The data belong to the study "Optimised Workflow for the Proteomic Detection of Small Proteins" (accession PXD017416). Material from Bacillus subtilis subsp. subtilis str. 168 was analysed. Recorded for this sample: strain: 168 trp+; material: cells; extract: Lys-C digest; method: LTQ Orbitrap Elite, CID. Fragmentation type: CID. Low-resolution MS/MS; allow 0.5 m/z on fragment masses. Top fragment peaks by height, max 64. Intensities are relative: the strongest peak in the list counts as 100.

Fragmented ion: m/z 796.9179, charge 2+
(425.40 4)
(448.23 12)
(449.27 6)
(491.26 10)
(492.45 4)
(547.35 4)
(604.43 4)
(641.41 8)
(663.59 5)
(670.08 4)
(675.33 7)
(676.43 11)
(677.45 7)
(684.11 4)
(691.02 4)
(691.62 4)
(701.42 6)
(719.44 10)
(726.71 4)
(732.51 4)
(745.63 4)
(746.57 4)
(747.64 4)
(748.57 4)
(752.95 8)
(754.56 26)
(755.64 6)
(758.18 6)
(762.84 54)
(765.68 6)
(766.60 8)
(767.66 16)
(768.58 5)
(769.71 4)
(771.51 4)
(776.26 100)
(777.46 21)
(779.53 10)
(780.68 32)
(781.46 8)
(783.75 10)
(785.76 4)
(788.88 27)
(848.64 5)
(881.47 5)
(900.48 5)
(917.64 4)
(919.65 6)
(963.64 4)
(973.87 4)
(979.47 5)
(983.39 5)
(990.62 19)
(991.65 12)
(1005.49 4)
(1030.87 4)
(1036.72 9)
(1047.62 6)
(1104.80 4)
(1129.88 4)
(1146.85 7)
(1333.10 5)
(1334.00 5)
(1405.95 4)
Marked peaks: none made
Peptide: unidentified